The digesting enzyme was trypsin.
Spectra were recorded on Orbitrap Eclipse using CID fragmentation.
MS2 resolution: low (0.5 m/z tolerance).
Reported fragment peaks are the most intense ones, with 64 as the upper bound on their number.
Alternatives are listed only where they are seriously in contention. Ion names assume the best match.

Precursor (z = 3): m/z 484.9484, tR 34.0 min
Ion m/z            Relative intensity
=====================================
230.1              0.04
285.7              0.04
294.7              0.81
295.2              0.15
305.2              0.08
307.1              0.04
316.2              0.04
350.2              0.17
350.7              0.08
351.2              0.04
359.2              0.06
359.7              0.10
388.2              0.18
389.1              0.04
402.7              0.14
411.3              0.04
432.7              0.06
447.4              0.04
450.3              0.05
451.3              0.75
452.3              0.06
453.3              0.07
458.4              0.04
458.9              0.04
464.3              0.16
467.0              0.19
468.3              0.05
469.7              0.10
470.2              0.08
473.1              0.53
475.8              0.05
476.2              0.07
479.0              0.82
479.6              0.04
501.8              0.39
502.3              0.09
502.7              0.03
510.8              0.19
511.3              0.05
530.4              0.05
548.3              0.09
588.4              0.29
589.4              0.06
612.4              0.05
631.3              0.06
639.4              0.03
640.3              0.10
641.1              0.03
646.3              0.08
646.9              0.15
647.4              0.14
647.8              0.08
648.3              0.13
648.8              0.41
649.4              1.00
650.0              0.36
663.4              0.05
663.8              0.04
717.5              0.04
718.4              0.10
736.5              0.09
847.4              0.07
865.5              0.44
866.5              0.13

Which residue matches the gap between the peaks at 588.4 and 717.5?
With a residue mass of 129.0, glutamate (E) matches the gap of 129.1.

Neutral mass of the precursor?
Mass (neutral) 1451.823 Da, computed as (m/z − 1.00728) × 3.

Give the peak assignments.
* 451.3 = y1
* 588.4 = y2
* 294.7 = y2 2+
* 717.5 = y3
* 402.7 = y4 2+
* 453.3 = y5 2+
* 447.4 = b2
* 548.3 = b3
* 649.4 = b4
* 736.5 = b5
* 865.5 = b6
* 501.8 = b7 2+
* 718.4 = b5-H2O
* 359.7 = b5-H2O 2+ or y3 2+
* 479.0 = precursor-H2O 3+
* 452.3 = y1 M+1
* 589.4 = y2 M+1
* 866.5 = b6 M+1

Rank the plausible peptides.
{"[TMTpro]-AATTSEHK[TMTpro]": "very high, 99%"}

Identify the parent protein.
Putative secreted protease (KY5_3060c, A0A291Q939), residues 433 to 440.

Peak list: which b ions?
b2, b3, b4, b5, b6 and b7.